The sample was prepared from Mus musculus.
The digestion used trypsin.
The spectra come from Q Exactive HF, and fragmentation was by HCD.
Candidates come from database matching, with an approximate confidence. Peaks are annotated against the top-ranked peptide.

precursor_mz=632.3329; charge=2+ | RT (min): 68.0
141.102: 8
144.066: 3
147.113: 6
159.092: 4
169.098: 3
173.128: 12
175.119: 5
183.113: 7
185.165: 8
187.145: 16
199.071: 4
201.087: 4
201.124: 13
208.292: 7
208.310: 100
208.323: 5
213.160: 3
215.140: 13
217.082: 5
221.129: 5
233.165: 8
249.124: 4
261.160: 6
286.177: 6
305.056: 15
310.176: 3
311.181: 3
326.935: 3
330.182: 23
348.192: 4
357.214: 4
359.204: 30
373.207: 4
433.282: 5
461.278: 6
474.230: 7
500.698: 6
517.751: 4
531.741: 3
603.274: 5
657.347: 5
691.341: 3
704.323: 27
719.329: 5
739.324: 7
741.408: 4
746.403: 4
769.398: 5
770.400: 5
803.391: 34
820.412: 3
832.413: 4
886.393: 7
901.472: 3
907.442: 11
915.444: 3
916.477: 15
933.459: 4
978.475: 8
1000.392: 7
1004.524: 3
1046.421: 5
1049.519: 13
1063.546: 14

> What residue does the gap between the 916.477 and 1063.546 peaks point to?
They sit 147.069 apart, and that matches phenylalanine (F) (residue mass 147.068).

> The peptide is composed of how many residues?
Length: 11 residues.

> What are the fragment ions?
175.119 y1 +R, 359.204 y3 +PS, 474.230 y4 +D, 603.274 y5 +E, 704.323 y6 +T, 803.391 y7 +V, 916.477 y8 +L, 1063.546 y9 +F, 201.124 b2 +VT, 348.192 b3 +F, 461.278 b4 +L, 183.113 b2-H2O, 330.182 b3-H2O, 173.128 a2, 433.282 a4

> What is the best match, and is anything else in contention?
VTFLVTEDPSR, 99%

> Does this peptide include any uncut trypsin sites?
No missed cleavages.

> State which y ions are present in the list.
y1, y3, y4, y5, y6, y7, y8 and y9.